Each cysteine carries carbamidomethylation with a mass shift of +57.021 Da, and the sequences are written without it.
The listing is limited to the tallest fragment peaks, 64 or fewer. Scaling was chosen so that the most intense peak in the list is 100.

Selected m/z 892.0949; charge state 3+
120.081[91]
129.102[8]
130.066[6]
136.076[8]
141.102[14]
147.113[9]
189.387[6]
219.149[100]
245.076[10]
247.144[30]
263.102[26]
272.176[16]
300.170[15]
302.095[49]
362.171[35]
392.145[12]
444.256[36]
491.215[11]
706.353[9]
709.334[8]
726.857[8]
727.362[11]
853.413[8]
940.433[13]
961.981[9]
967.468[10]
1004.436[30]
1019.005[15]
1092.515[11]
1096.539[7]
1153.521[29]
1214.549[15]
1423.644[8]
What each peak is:
  120.081 F immonium
  129.102 y1-H2O+
  136.076 Y immonium
  147.113 y1+
  219.149 a2+
  245.076 internal-DE
  247.144 b2+
  263.102 internal-FD
  362.171 b3+
  392.145 internal-FDE
  491.215 b4+
  853.413 y14-NH3++
  961.981 y16++
  1004.436 y8+
  1019.005 y17++
  1423.644 y11+
Top candidate: VFDEFNSLSVIYQKPSYM(+15.99)FTDK 90%
Chemical formula: C124H180N26O38S
Precursor error: -1.6 ppm
Explained intensity: 61%
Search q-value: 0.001
Observed mass: 2673.263 Da
Order not fixed by the main ion series: V1-F2, S7-I11, Y12-K14, P15-D21

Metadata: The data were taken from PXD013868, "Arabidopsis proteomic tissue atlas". The material is from Arabidopsis thaliana. The sample: strain: Columbia-0; genotype: wild type. The peptides result from digestion with trypsin. Fragmentation was carried out by HCD, with Q Exactive HF as the instrument.